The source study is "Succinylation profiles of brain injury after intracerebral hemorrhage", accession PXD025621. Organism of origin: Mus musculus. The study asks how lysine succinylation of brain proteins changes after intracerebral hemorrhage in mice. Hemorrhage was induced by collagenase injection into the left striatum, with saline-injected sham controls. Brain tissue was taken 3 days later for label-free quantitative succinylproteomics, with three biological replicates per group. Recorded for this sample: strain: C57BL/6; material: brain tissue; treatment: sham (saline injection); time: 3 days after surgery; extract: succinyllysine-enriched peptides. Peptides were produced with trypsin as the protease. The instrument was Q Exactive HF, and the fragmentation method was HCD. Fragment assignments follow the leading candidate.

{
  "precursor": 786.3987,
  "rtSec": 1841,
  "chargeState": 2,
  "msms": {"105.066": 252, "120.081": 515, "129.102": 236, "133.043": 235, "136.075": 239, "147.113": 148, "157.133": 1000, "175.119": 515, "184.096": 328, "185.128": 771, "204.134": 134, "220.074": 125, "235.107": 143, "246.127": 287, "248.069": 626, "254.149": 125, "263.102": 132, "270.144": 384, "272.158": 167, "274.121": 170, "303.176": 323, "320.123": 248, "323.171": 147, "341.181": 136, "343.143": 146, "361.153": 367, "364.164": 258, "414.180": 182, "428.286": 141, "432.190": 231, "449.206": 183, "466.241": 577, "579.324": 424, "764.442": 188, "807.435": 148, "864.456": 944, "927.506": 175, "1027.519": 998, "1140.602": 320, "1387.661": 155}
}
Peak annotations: 175.119 -> y1+, 303.176 -> y2+, 466.241 -> y3+, 579.324 -> y4+, 807.435 -> y5+, 864.456 -> y6+, 1027.519 -> y7+, 1140.602 -> y8+, 1387.661 -> y10+, 185.128 -> b2+, 272.158 -> b3+, 432.190 -> b4+, 254.149 -> b3-H2O+, 414.180 -> b4-H2O+, 157.133 -> a2+, 220.074 -> SC[+57.0215]-CO internal, 246.127 -> C[+57.0215]L-CO internal, 248.069 -> SC[+57.0215] internal, 274.121 -> C[+57.0215]L internal, 343.143 -> LSC[+57.0215]-H2O internal, 361.153 -> LSC[+57.0215] internal, 133.043 -> imm C(cam), 136.075 -> imm Y
Candidates:
#1 ALSC[+57.0215]LYGK[+100.0160]IYQR [confident]
Molecular formula: C70H110N18O21S
Monoisotopic mass: 1570.7814 Da
Matched intensity: 71%
Bond coverage: 10 of 11
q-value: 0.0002
Protein match: Kynurenine--oxoglutarate transaminase 3 (Kyat3, Q71RI9)
Order taken from the database: A1-L2